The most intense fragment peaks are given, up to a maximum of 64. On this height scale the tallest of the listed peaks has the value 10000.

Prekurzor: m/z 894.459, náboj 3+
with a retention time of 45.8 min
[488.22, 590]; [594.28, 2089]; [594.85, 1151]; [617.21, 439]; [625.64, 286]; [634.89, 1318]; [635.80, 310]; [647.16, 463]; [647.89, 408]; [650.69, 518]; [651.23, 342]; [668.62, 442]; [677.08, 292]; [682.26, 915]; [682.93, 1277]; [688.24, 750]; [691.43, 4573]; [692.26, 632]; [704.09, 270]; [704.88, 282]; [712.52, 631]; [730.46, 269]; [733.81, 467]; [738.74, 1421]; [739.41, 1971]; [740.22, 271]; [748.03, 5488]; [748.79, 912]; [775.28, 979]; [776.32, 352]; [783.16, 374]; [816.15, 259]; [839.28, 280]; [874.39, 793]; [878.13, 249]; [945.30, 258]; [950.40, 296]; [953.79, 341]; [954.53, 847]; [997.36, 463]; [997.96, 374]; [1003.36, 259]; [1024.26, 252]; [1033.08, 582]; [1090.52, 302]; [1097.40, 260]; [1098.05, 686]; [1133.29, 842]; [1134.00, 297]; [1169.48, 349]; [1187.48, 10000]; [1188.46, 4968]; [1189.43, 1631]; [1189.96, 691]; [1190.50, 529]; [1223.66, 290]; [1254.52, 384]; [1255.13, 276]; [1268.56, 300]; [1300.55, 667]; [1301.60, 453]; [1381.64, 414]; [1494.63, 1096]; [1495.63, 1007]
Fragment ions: y4+ = 488.22 | y11++ = 594.28 | y5+ = 617.21 | b12++ = 634.89 | y12++ = 650.69 | b13-H2O++ = 682.26 | y6+ = 688.24 | b13++ = 691.43 | b14-H2O++ = 738.74 | b14++ = 748.03 | y7+ = 775.28 | y7+ isotope = 776.32 | y8+ = 874.39 | b18++ = 953.79 | b19++ = 997.36 | y9+ = 1003.36 | b20++ = 1033.08 | y10+ = 1090.52 | b21++ = 1097.40 | b22++ = 1133.29 | y11-H2O+ = 1169.48 | y11+ = 1187.48 | y11+ isotope = 1188.46 | b12+ = 1268.56 | y12+ = 1300.55 | y12+ isotope = 1301.60 | b13+ = 1381.64 | b14+ = 1494.63 | b14+ isotope = 1495.63
Proposed peptides: {"IAMHVAASNPEFLLPSEVSAEAIER": "99%"}
Molecular formula: C118H189N31O38S
Calculated monoisotopic mass: 2680.3531 Da
Intensity explained: 70%

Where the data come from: Sample details: organism: Homo sapiens; material: blood serum; extract: polymeric IgA1 fraction. The digesting enzyme was trypsin. Acquisition instrument: LTQ Orbitrap Velos. Fragment tolerance: 0.5 m/z.